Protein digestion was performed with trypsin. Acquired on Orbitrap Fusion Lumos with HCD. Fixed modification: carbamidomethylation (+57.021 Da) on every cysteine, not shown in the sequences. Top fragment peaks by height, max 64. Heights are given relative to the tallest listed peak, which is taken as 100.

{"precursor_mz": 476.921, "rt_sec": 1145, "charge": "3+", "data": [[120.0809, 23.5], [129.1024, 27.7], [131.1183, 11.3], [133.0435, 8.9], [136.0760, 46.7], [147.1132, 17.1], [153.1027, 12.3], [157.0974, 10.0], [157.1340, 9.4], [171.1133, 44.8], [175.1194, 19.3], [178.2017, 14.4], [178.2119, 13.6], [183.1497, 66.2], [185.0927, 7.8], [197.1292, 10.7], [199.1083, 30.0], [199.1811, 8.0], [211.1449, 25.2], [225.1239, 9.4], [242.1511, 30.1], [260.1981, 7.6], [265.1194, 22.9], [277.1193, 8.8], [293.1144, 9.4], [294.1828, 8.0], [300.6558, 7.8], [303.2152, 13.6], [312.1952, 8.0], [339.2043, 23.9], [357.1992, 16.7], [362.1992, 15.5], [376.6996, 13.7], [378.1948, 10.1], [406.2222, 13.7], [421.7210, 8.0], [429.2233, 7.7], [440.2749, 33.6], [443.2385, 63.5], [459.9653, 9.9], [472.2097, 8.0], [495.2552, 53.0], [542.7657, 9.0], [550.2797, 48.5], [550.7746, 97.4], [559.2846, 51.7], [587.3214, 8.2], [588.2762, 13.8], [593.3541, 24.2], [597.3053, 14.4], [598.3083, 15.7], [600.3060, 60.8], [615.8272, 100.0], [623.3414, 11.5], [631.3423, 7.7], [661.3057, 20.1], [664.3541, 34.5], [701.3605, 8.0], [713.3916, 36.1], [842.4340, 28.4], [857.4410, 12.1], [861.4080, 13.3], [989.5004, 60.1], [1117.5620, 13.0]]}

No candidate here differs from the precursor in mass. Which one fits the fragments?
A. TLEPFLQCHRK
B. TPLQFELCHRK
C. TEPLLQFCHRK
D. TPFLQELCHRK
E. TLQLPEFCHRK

B = TPLQFELCHRK. The counts of b and y ions that match are 6 for A, 18 for B, 6 for C, 13 for D and 6 for E.

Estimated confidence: 99%
Ion assignments: 120.0809: imm. F; 129.1024: y1-18; 133.0435: imm. C(cam); 147.1132: y1; 171.1133: a2; 183.1497: internal-PL-28; 199.1083: b2; 211.1449: internal-PL; 242.1511: internal-LQ; 277.1193: internal-FE; 294.1828: b3-18; 300.6558: y4(2+); 303.2152: y2; 312.1952: b3; 339.2043: internal-PLQ; 357.1992: y5(2+); 421.7210: y6(2+); 440.2749: y3; 443.2385: y10(3+); 495.2552: y7(2+); 550.2797: y8-18(2+); 550.7746: y8-17(2+); 559.2846: y8(2+); 587.3214: b5; 600.3060: y4; 615.8272: y9(2+); 664.3541: y10(2+); 713.3916: y5; 842.4340: y6; 989.5004: y7; 1117.5620: y8